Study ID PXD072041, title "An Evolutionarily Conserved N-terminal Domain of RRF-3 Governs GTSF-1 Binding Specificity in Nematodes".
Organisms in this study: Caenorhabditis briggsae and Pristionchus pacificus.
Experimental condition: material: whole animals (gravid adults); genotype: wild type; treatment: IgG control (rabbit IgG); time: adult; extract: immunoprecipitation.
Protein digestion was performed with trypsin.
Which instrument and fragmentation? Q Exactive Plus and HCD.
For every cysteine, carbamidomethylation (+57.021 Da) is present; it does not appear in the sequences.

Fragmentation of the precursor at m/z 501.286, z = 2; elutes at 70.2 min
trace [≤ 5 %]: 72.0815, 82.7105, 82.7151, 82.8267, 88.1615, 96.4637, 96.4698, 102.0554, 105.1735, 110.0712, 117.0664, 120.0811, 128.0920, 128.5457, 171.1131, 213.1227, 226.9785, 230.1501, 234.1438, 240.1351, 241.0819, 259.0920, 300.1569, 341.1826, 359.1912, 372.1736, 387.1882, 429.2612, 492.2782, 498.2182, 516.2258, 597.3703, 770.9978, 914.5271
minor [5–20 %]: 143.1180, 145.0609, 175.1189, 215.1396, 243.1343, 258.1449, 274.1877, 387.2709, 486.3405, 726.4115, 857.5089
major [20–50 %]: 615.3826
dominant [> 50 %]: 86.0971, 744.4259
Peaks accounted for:
175.1189  y1
274.1877  y2
387.2709  y3
486.3405  y4
615.3826  y5
744.4259  y6
857.5089  y7
429.2612  y7++
914.5271  y8
145.0609  b2
258.1449  b3
387.1882  b4
516.2258  b5
597.3703  y5-H2O
726.4115  y6-H2O
240.1351  b3-H2O
498.2182  b5-H2O
117.0664  a2
230.1501  a3
359.1912  a4
492.2782  prec-H2O++
143.1180  internal-GL-CO
171.1131  internal-GL
215.1396  internal-LE-CO
241.0819  internal-EE-H2O
243.1343  internal-LE
259.0920  internal-EE
300.1569  internal-GLE
372.1736  internal-LEE
72.0815  immonium V
86.0971  immonium L/I
102.0554  immonium E
Hits: {"SGLEEVLVR": "99%"}
Mods: none | Matched intensity: 93% | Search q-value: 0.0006 | Observed mass: 1000.557 Da